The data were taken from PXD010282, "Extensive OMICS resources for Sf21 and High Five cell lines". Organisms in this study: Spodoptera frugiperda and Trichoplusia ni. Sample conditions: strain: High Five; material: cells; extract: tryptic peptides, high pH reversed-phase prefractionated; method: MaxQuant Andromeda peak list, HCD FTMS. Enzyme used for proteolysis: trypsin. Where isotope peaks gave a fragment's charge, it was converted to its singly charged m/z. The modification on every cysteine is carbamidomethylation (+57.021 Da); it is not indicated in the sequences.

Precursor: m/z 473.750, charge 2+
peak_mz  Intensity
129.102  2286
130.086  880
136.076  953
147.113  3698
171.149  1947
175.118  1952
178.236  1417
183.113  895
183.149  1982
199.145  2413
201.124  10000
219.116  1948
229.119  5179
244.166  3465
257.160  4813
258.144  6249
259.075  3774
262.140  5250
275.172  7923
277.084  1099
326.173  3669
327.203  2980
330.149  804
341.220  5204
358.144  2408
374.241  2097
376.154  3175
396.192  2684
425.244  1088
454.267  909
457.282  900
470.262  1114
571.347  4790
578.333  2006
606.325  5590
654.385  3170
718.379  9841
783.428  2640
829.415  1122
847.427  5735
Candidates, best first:
#1 VEM(ox)VPIDK, 99%
Mods: oxidation on M3
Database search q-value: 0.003
Source protein: Platelet-activating factor acetylhydrolase IB subunit beta homolog (LOC113493339, A0A7E5VFL5)
Location: 165-172
Species: Trichoplusia ni
Observed mass: 945.485 Da
Order not fixed by the main ion series: V4-I6
Fragment matches: 129.102 y1-H2O; 130.086 y1-NH3; 147.113 y1; 201.124 a2; 229.119 b2; 259.075 int EM(ox)-H2O; 262.140 y2; 277.084 int EM(ox); 326.173 int PID; 358.144 b3-H2O; 376.154 b3; 425.244 int VPID; 454.267 y4-H2O; 571.347 y5; 654.385 y6-CH4SO; 718.379 y6; 783.428 y7-CH4SO; 829.415 y7-H2O; 847.427 y7